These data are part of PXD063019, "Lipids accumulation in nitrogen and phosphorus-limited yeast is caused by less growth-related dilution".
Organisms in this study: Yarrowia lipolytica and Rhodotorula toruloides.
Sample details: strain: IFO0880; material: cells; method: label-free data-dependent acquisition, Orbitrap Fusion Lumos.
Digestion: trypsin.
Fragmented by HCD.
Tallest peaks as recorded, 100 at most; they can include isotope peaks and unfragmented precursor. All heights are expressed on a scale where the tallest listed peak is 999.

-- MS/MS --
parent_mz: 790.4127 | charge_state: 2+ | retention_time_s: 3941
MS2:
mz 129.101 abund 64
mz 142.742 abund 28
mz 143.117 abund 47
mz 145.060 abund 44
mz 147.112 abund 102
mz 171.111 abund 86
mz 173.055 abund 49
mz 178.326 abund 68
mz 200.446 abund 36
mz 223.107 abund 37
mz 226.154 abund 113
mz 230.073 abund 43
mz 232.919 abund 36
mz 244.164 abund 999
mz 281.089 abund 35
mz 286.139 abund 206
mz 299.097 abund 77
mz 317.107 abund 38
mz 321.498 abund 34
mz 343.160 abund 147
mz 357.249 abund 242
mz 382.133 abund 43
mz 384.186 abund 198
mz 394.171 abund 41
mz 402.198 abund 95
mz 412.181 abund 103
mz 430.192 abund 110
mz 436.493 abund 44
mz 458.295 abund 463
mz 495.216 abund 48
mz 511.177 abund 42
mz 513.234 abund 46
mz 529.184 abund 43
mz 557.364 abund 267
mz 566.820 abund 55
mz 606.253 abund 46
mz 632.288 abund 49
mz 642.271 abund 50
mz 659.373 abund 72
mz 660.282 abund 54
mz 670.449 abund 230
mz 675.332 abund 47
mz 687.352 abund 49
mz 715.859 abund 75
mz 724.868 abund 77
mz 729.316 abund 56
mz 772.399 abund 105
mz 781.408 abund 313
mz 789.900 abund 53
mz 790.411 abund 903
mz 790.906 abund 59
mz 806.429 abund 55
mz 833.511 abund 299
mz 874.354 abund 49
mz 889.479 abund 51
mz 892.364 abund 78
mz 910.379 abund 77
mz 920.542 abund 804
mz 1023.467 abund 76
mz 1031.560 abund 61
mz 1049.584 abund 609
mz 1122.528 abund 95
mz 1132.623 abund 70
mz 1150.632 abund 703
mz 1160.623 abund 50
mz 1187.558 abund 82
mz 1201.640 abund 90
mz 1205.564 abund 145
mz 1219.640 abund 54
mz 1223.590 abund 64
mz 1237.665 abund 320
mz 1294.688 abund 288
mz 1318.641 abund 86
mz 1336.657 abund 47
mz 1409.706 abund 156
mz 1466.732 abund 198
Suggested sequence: LGDGSTESYLVTLPK (confidence 99%)
Modified residues: none | Elemental formula: C70H114N16O25 | Backbone bonds with an ion: 14 of 14 | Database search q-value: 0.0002 | Neutral mass: 1578.811 Da
Peak labels:
  147.112 y1 +K
  244.164 y2 +P
  357.249 y3 +L
  458.295 y4 +T
  557.364 y5 +V
  670.449 y6 +L
  833.511 y7 +Y
  920.542 y8 +S
  1049.584 y9 +E
  1150.632 y10 +T
  1237.665 y11 +S
  1294.688 y12 +G
  1409.706 y13 +D
  1466.732 y14 +G
  171.111 b2 +LG
  286.139 b3 +D
  343.160 b4 +G
  430.192 b5 +S
  660.282 b7 +TE
  910.379 b9 +SY
  1023.467 b10 +L
  1122.528 b11 +V
  1336.657 b13 +TL
  129.101 y1-H2O
  226.154 y2-H2O
  1132.623 y10-H2O
  724.868 y14-H2O++
  412.181 b5-H2O
  513.234 b6-H2O
  642.271 b7-H2O
  892.364 b9-H2O
  1205.564 b12-H2O
  1318.641 b13-H2O
  143.117 a2
  402.198 a5
  632.288 a7
  781.408 parent-H2O++
  790.411 parent++
  145.060 internal-GS
  173.055 internal-GD
  317.107 internal-GDGS
  790.906 parent++ isotope